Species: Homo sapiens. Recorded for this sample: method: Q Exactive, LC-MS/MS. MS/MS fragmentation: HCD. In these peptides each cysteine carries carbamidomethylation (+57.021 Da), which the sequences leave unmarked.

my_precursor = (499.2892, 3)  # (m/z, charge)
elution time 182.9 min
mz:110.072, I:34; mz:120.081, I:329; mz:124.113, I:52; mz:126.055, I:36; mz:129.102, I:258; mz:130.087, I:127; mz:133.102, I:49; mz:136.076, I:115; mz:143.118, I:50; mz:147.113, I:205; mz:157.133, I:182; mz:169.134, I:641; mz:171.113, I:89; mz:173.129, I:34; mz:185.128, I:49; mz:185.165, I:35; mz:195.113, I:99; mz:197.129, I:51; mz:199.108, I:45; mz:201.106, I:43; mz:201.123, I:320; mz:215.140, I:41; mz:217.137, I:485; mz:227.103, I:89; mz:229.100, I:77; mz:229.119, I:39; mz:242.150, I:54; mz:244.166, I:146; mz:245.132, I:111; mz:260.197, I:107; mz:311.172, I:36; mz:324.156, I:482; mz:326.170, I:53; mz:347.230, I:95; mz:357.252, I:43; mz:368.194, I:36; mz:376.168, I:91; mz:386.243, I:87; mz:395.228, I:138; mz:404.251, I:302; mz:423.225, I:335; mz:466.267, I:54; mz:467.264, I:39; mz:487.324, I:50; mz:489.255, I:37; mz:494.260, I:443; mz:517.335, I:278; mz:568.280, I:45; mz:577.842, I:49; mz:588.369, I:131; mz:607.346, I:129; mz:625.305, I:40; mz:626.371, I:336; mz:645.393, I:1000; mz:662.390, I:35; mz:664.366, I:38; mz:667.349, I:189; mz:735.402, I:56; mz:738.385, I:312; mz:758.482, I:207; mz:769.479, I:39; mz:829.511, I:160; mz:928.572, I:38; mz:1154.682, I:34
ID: IMPPEVAIGALGSIK
Confidence: 99%
Modifications: none | Bonds covered: 12 of 14
Labelled peaks: 129.102 [y(1)-18], 130.087 [y(1)-17], 143.118 [VA-28 internal], 147.113 [y(1)], 157.133 [AI-28 internal], 171.113 [VA internal], 173.129 [SI-28 internal], 185.128 [AI internal], 195.113 [PP internal], 199.108 [PE-28 internal], 201.106 [MP-28 internal], 201.123 [SI internal], 217.137 [a(2)], 227.103 [PE internal], 229.100 [MP internal], 229.119 [EV internal], 242.150 [AIG internal], 245.132 [b(2)], 260.197 [y(2)], 324.156 [PPE internal], 326.170 [PEV internal], 347.230 [y(3)], 386.243 [y(4)-18], 404.251 [y(4)], 423.225 [PPEV internal], 494.260 [PPEVA internal], 517.335 [y(5)], 568.280 [b(5)], 577.842 [y(12)^2+], 588.369 [y(6)], 607.346 [PPEVAI internal], 626.371 [y(13)^2+], 645.393 [y(7)], 667.349 [b(6)], 738.385 [b(7)], 758.482 [y(8)], 829.511 [y(9)], 1154.682 [y(12)]